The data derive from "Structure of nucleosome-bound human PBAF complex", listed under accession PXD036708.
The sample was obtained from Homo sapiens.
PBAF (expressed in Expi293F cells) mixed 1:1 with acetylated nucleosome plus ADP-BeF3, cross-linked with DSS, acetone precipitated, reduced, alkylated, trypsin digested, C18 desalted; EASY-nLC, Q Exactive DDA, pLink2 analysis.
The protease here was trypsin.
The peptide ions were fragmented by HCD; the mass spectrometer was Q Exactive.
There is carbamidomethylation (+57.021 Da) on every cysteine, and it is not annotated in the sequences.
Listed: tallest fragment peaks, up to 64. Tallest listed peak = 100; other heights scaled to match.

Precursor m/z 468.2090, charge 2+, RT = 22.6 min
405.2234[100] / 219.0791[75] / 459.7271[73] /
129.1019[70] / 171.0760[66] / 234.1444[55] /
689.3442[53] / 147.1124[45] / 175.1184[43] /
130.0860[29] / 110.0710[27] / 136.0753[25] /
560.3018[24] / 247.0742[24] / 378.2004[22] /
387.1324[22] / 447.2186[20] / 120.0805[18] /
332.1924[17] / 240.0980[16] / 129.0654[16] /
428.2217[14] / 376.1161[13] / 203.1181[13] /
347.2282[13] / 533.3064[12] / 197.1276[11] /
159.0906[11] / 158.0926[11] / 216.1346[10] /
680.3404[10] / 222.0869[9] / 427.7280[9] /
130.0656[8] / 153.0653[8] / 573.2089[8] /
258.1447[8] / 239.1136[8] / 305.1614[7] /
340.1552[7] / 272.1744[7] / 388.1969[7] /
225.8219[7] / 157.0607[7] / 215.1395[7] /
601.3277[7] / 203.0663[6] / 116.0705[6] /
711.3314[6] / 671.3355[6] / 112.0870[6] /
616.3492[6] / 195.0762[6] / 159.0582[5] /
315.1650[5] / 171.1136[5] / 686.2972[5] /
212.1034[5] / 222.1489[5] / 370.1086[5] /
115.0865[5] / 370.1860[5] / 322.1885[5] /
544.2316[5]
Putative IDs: {"DMEIDGQK": 0.99}
Modified residues: none
Chemical formula: C37H62N10O16S
Bond coverage: 5 of 7
Protein: SWI/SNF-related matrix-associated actin-dependent regulator of chromatin subfamily B member 1 (SMARCB1, Q12824)
Species: Homo sapiens
Matched peaks: y1-H2O 129.10, y1-NH3 130.09, y1 147.11, a2 219.08, b2 247.07, y2-NH3 258.14, y3-NH3 315.17, y3 332.19, b3 376.12, y4 447.22, y5 560.30, y6-H2O 671.34, y6 689.34